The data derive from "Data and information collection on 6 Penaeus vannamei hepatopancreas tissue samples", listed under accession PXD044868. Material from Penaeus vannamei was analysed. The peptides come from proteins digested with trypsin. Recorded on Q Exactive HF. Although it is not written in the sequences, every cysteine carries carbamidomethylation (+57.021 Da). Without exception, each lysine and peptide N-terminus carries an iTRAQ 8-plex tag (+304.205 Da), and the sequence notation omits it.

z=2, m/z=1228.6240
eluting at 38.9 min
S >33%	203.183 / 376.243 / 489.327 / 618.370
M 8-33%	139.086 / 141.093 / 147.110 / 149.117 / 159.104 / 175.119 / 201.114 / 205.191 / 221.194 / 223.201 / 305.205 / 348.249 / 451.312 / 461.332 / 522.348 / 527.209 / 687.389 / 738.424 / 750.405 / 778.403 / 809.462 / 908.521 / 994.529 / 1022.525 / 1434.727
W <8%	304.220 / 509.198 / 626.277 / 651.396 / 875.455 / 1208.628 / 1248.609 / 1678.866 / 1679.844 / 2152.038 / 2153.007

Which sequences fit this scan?
AIECPFPEGQDVASEAK, probability 99%

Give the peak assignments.
a1 = 348.249; b1 = 376.243; y1 = 451.312; a2 = 461.332; b2 = 489.327; y2 = 522.348; b3 = 618.370; y3 = 651.396; y4 = 738.424; a4 = 750.405; b4 = 778.403; y5 = 809.462; b5 = 875.455; y6 = 908.521; a6 = 994.529; b6 = 1022.525; y9 = 1208.628; b8 = 1248.609; y11 = 1434.727; y13 = 1678.866

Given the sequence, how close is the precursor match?
Against the calculated m/z of 1228.6330, the error is -7.3 ppm.